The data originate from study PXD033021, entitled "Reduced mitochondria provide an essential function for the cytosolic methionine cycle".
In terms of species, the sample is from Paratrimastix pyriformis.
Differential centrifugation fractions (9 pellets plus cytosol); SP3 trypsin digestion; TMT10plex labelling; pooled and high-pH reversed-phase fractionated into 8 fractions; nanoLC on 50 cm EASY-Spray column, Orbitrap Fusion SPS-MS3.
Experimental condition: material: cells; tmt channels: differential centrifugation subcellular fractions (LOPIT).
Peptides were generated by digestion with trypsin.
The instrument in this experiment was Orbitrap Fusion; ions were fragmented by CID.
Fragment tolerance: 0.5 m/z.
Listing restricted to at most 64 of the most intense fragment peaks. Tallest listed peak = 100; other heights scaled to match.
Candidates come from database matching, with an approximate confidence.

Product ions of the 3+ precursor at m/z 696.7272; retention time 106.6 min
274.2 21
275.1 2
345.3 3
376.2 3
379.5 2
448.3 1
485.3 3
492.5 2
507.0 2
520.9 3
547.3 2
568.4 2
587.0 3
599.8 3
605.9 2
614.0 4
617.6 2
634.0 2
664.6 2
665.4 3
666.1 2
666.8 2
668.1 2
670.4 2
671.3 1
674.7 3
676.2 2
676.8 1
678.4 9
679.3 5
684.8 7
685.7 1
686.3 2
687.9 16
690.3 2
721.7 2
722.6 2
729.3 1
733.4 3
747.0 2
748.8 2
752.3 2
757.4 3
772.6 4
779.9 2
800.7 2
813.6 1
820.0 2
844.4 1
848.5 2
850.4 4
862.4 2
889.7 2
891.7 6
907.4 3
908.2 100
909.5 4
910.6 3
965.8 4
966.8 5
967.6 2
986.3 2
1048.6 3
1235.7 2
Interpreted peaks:
m/z 274.2: y2
m/z 733.4: y7
m/z 1048.6: y9
m/z 757.4: b3
m/z 520.9: b5^2
m/z 614.0: b6^2
m/z 678.4: b7^2
m/z 772.6: b9^2
m/z 908.2: b12^2
Possible peptides:
#1 [TMT6plex]-GK[TMT6plex]LPWWESTGVDVR: 99%
Modified residues: a TMT 6/10/11-plex tag on the N-terminus and a TMT 6/10/11-plex tag on K2
Chemical formula: C91[13C]8H152N22[15N]2O25
Theoretical neutral mass: 2087.1570 Da
Bond coverage: 6 of 13
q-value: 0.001
From protein: Serine/threonine kinase (PAPYR_2614, A0ABQ8URS1)